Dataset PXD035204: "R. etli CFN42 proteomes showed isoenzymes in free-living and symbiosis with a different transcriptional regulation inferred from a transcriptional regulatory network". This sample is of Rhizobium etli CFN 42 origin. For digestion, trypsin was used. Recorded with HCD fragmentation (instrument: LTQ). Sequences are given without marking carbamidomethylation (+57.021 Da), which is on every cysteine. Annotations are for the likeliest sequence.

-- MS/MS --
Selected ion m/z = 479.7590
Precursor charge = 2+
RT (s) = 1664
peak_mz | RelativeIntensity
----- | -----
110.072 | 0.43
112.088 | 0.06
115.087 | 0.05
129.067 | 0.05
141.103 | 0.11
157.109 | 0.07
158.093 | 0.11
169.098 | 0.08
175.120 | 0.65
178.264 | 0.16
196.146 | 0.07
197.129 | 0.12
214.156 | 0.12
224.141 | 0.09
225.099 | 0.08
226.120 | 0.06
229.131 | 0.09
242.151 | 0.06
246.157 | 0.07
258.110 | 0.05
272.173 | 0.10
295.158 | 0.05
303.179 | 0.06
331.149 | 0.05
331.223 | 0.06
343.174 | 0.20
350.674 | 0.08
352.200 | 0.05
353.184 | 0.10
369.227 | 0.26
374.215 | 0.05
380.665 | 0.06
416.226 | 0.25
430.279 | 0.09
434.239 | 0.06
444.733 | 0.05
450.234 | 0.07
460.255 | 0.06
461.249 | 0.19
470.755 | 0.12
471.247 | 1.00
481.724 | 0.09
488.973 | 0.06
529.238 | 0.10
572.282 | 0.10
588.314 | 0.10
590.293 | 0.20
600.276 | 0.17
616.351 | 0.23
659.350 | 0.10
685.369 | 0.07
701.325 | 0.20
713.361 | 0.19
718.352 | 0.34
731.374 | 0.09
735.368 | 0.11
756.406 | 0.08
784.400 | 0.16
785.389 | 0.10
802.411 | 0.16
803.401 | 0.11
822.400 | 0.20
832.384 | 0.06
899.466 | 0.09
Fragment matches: y1 +R at 175.120, y2 +A at 246.157, y4 +AI at 430.279, y6 +GE at 616.351, y7 +D at 731.374, y8 +A at 802.411, b3 +RAD at 343.174, b5 +GE at 529.238, b6 +A at 600.276, b7 +I at 713.361, b8 +A at 784.400, y1-H2O at 157.109, y1-NH3 at 158.093, y2-NH3 at 229.131, y8-NH3 at 785.389, a6 at 572.282, a7 at 685.369, a8 at 756.406, precursor-H2O^2 at 470.755, precursor-NH3^2 at 471.247, GEA internal at 258.110, immonium R-NH3 at 112.088
Top hit: RADGEAIAR
Assignment confidence: 99%
Alternative assignments: nothing close
Modifications: none | Elemental formula: C38H67N15O14 | Precursor error: +4.4 ppm | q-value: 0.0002 | From protein: Hypothetical conserved protein (RHE_PF00386, Q2JYR0) | Protein's organism: Rhizobium etli | Precursor neutral mass: 957.503 Da